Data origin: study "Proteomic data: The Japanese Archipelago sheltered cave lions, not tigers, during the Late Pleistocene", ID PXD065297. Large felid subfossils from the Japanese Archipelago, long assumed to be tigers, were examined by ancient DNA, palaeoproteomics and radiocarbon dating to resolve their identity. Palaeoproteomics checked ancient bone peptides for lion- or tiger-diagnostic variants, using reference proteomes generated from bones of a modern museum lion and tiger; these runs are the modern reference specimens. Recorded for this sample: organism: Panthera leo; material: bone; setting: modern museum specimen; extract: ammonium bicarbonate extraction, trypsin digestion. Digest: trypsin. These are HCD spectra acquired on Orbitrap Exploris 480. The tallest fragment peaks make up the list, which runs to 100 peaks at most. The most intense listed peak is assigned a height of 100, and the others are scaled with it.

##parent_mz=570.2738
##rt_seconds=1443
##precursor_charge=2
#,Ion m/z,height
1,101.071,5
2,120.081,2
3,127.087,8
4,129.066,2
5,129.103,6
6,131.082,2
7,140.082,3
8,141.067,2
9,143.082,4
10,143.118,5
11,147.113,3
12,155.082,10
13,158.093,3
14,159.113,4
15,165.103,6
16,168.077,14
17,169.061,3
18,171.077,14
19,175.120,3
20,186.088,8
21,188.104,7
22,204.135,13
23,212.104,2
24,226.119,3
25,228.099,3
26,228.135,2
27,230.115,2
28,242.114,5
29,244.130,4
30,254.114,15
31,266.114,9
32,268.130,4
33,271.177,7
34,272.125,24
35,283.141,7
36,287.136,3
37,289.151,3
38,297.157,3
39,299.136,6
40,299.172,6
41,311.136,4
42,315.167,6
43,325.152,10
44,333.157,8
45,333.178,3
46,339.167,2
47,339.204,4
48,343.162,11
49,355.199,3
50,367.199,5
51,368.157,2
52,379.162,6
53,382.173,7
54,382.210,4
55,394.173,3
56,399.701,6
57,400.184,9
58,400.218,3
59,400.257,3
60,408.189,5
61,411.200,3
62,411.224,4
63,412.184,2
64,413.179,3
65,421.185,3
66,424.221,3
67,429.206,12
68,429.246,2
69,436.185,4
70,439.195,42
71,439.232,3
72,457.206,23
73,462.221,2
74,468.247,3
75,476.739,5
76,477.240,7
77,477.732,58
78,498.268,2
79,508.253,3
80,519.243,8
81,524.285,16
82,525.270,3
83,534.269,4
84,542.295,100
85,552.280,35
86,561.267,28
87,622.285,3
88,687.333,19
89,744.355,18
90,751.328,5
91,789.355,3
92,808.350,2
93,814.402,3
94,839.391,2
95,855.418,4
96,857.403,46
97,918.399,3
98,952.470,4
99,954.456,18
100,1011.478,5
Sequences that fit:
1. QGPPGPSGEEGK [near certain]
Molecular formula: C47H74N14O19
Calculated monoisotopic mass: 1138.5255 Da
Explained intensity: 35%
Cleavages seen: 9 of 11
Cleavage: one end was not made by the enzyme
Order not shown by the fragments: P4-P6
Interpreted peaks: 147.113 (y1) | 204.135 (y2) | 333.178 (y3) | 462.221 (y4) | 519.243 (y5) | 857.403 (y9) | 429.206 (y9(2+)) | 954.456 (y10) | 477.732 (y10(2+)) | 1011.478 (y11) | 186.088 (b2) | 283.141 (b3) | 534.269 (b6) | 129.103 (y1-18) | 315.167 (y3-18) | 343.162 (y7-18(2+)) | 839.391 (y9-18) | 168.077 (b2-18) | 169.061 (b2-17) | 266.114 (b3-17) | 789.355 (b9-18) | 918.399 (b10-18) | 101.071 (a1) | 158.093 (a2) | 561.267 (precursor-18(2+)) | 242.114 (int(GPS)) | 299.136 (int(GPSG)) | 339.167 (int(PGPS))